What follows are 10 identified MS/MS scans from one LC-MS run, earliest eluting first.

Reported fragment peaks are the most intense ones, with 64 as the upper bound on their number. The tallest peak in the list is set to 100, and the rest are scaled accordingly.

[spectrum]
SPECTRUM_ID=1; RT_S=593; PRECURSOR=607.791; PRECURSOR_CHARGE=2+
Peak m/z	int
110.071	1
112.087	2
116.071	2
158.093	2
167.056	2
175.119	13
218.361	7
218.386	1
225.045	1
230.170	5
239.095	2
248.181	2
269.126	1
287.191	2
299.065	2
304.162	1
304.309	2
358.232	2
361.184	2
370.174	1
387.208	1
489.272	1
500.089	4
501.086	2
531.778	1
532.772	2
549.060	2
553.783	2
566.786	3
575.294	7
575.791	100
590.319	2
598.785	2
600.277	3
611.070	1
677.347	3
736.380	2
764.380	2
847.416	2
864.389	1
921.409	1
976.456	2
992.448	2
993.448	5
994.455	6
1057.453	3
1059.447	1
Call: (+229.16)-GAMTSSM(+15.99)ER, probability 90%
Theoretical neutral mass: 1213.5634 Da | Precursor neutral mass: 1213.567 Da
Peak assignments: 112.087: imm. R-NH3, 158.093: y1-NH3, 175.119: y1, 230.170: intact tag, 287.191: b1, 304.162: y2, 358.232: b2, 489.272: b3, 575.791: precursor-CH4SO++, 590.319: b4, 598.785: precursor-H2O++, 677.347: b5, 764.380: b6, 847.416: b7-CH4SO, 864.389: y8-CH4SO

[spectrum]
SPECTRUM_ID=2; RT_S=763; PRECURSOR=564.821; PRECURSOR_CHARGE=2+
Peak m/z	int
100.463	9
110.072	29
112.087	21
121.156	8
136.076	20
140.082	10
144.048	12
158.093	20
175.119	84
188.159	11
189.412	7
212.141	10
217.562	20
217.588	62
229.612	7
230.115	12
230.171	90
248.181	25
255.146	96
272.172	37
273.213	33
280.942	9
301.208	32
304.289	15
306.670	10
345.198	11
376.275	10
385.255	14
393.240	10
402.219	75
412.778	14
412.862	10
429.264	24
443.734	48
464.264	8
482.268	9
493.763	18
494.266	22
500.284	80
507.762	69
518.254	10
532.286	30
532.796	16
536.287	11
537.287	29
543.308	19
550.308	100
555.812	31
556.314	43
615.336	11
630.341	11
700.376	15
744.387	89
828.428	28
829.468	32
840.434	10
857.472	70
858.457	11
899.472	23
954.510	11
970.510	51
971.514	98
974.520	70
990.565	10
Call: (+229.16)-AQNSNLPR, probability 99%
Theoretical neutral mass: 1127.6250 Da | Precursor neutral mass: 1127.627 Da
Peak assignments: 112.087: imm. R-NH3, 158.093: y1-NH3, 175.119: y1, 230.171: intact tag, 255.146: y2-NH3, 272.172: y2, 273.213: a1, 301.208: b1, 385.255: y3, 429.264: b2, 482.268: y4-NH3, 543.308: b3, 555.812: precursor-H2O++, 556.314: precursor-NH3++, 630.341: b4, 700.376: y6, 744.387: b5, 828.428: y7, 829.468: a6, 840.434: b6-NH3, 857.472: b6, 954.510: b7

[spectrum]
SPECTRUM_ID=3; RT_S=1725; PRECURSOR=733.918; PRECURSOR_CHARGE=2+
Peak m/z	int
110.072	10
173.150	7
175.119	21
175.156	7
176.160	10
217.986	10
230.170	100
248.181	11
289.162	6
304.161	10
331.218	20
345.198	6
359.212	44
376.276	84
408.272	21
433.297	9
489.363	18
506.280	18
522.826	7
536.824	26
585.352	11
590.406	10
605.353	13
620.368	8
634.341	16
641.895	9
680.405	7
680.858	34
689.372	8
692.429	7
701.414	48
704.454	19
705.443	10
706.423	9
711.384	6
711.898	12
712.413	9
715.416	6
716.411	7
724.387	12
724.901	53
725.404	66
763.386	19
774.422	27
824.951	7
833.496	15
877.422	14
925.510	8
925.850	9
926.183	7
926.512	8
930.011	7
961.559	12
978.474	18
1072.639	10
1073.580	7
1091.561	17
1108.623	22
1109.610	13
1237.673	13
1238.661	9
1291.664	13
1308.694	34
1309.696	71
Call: (+229.16)-EFQENTIK(+229.16), probability 99%
Theoretical neutral mass: 1465.8182 Da | Precursor neutral mass: 1465.821 Da
Peak assignments: 230.170: intact tag, 331.218: a1, 359.212: b1, 376.276: y1, 489.363: y2, 506.280: b2, 590.406: y3, 634.341: b3, 704.454: y4, 725.404: precursor-NH3++, 763.386: b4, 833.496: y5, 877.422: b5, 961.559: y6, 978.474: b6, 1091.561: b7, 1108.623: y7

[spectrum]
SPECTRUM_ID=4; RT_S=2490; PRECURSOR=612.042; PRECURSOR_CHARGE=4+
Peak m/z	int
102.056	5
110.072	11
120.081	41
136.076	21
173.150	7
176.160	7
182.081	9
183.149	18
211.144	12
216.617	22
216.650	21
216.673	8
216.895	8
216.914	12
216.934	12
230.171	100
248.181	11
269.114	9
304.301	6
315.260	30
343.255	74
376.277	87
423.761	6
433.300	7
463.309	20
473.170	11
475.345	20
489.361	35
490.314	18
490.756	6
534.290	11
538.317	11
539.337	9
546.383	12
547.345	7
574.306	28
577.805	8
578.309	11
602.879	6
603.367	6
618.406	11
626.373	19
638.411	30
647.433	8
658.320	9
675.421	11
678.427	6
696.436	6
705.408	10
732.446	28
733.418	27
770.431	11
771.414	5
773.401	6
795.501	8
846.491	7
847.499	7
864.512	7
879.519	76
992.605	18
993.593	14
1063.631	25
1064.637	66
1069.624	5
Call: (+229.16)-NTEPVM(+15.99)DSDGSFFM(+15.99)YSK(+229.16), probability 90%
Theoretical neutral mass: 2444.1282 Da | Precursor neutral mass: 2444.139 Da
Peak assignments: 102.056: imm. E, 120.081: imm. F, 136.076: imm. Y, 230.171: intact tag, 376.277: y1, 463.309: y2, 574.306: b3, 626.373: y3, 770.431: b5

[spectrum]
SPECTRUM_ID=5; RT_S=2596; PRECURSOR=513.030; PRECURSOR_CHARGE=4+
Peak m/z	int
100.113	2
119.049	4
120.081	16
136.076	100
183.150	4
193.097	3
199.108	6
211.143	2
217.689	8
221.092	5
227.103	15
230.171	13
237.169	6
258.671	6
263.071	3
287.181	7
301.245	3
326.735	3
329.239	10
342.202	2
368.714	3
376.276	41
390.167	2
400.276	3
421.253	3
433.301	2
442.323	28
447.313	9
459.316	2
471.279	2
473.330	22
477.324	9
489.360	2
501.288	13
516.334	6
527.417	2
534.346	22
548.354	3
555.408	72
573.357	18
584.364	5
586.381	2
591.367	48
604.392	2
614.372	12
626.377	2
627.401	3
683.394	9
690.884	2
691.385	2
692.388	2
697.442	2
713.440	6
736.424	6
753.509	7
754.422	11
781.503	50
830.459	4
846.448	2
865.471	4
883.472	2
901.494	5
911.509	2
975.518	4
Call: (+229.16)-GVDIVM(+15.99)DPLGGSDTAK(+229.16), probability 90%
Theoretical neutral mass: 2048.0866 Da | Precursor neutral mass: 2048.091 Da
Peak assignments: 230.171: intact tag, 376.276: y1, 447.313: y2, 501.288: b3, 614.372: b4, 713.440: b5, 846.448: y7-H2O, 911.509: b7-CH4SO

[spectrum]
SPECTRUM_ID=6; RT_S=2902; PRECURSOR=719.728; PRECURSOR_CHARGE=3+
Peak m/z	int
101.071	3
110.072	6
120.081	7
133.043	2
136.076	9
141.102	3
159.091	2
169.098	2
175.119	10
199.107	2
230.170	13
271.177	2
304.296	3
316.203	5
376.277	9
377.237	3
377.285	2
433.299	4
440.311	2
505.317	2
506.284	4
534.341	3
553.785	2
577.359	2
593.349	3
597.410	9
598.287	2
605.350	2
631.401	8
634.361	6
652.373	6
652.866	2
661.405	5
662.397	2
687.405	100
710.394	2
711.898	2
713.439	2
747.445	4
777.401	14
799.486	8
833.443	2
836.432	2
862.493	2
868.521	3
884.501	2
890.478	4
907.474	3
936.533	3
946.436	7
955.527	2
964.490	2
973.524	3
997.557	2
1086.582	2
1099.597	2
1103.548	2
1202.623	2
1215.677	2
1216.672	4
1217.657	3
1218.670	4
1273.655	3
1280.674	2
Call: (+229.16)-IQELEC(+57.02)TVAHLEEK(+229.16), probability 90%
Theoretical neutral mass: 2156.1553 Da | Precursor neutral mass: 2156.162 Da
Peak assignments: 101.071: imm. Q, 110.072: imm. H, 133.043: imm. C(cam), 230.170: intact tag, 376.277: y1, 505.317: y2, 634.361: y3, 713.439: b4, 747.445: y4, 884.501: y5, 955.527: y6, 1103.548: b7, 1202.623: b8, 1273.655: b9
Probable second peptide in the scan: (+229.16)-FEVGDIM(+15.99)LIR, charge 2, m/z 719.40; its peaks: 175.119: y1, 506.284: b2, 605.350: b3, 661.405: y5, 777.401: b5, 890.478: b6

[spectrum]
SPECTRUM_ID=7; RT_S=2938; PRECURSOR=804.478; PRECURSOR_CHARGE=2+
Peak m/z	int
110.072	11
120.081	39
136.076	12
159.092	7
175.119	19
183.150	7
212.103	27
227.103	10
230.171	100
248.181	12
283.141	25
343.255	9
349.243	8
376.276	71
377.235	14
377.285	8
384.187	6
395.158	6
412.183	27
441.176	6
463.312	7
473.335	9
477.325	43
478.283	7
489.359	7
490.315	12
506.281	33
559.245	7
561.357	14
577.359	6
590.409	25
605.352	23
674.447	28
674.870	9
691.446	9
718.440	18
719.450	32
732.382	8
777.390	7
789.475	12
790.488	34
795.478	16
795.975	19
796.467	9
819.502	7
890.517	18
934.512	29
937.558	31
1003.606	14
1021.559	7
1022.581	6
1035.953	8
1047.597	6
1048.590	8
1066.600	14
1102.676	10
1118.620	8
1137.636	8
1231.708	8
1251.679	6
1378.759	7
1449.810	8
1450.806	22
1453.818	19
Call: (+229.16)-FEVLTDLANK(+229.16), probability 99%
Theoretical neutral mass: 1606.9336 Da | Precursor neutral mass: 1606.941 Da
Peak assignments: 120.081: imm. F, 230.171: intact tag, 349.243: a1, 376.276: y1, 377.235: b1, 478.283: a2, 490.315: y2, 506.281: b2, 561.357: y3, 577.359: a3, 605.352: b3, 674.447: y4, 718.440: b4, 789.475: y5, 795.478: precursor-H2O++, 795.975: precursor-NH3++, 890.517: y6, 934.512: b6, 1003.606: y7, 1047.597: b7, 1102.676: y8, 1118.620: b8, 1231.708: y9

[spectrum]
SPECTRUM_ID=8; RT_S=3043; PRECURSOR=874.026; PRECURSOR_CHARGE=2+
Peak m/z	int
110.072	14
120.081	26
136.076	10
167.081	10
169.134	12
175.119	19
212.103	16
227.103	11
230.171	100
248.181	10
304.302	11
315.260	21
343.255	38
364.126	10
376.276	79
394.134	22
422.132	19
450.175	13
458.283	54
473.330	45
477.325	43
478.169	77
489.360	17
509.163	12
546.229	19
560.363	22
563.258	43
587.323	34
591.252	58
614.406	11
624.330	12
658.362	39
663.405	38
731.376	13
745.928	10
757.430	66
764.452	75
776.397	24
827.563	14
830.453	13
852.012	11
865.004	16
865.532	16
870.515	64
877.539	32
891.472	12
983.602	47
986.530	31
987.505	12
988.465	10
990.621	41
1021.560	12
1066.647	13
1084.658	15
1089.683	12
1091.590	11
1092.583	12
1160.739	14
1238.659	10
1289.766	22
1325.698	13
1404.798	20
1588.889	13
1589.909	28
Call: (+229.16)-IDEAVLITWTK(+229.16), probability 99%
Theoretical neutral mass: 1746.0333 Da | Precursor neutral mass: 1746.037 Da
Peak assignments: 230.171: intact tag, 315.260: a1, 343.255: b1, 376.276: y1, 458.283: b2, 477.325: y2, 587.323: b3, 658.362: b4, 663.405: y3, 757.430: b5, 764.452: y4, 870.515: b6, 877.539: y5, 983.602: b7, 990.621: y6, 1066.647: b8-H2O, 1084.658: b8, 1089.683: y7, 1160.739: y8, 1289.766: y9, 1404.798: y10

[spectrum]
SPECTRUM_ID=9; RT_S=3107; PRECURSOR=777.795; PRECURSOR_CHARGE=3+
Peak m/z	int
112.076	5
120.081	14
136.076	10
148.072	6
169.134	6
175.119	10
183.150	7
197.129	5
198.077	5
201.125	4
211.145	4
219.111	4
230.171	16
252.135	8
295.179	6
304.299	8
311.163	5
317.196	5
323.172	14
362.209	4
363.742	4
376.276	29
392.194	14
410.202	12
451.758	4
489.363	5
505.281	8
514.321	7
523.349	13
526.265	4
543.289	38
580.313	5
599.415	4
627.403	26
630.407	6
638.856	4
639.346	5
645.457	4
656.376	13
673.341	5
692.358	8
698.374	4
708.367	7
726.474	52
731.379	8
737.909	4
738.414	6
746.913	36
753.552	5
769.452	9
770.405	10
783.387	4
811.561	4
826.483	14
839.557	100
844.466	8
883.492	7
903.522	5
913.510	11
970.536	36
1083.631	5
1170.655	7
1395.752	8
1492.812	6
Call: (+229.16)-IGNLVLPPGASLGSGLIPEAAR, probability 99%
Theoretical neutral mass: 2330.3525 Da | Precursor neutral mass: 2330.363 Da
Peak assignments: 175.119: y1, 183.150: int LP-CO, 201.125: int SL, 211.145: int LP, 230.171: intact tag, 252.135: int PPG, 317.196: y3, 323.172: int PPGA, 410.202: int PPGAS, 514.321: b3, 526.265: y5-NH3, 543.289: y5, 627.403: b4, 639.346: y6-NH3, 656.376: y6, 698.374: y15++, 726.474: b5, 737.909: y16-H2O++, 738.414: y16-H2O++ isotope, 746.913: y16++, 769.452: y7, 811.561: a6, 826.483: y8, 839.557: b6, 844.466: y18-NH3++, 913.510: y9, 970.536: y10, 1083.631: y11, 1170.655: y12, 1395.752: y15, 1492.812: y16

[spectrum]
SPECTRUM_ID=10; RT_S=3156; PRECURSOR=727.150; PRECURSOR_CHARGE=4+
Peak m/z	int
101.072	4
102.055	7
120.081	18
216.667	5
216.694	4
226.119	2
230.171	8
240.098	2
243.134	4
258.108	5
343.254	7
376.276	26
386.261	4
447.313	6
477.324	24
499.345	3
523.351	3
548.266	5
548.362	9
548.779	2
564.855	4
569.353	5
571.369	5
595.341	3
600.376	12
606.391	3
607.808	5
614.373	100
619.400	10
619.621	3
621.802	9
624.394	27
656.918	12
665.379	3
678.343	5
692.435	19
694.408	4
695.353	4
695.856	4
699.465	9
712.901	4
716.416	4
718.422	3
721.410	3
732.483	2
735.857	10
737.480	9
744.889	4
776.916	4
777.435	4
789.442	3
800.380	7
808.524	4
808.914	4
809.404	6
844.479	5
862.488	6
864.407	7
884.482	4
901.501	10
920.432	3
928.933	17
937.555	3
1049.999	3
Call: (+229.16)-IPEFGQLTSFDPQGGLQEIATAK(+229.16), probability 90%
Theoretical neutral mass: 2904.5639 Da | Precursor neutral mass: 2904.571 Da
Peak assignments: 101.072: imm. Q, 102.055: imm. E, 120.081: imm. F, 230.171: intact tag, 343.254: b1, 376.276: y1, 447.313: y2, 548.362: y3, 569.353: b3, 619.400: y4, 712.901: y12-NH3++, 716.416: b4, 721.410: y12++, 732.483: y5, 884.482: b6-NH3, 901.501: b6

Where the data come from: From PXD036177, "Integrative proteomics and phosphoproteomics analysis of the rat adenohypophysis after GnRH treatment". The sample under study is from Rattus norvegicus. Recorded for this sample: material: adenohypophysis; multiplexed conditions: negative control and GnRH (gonadorelin) treated. Enzyme: trypsin. How were the spectra acquired? On Q Exactive HF, using HCD.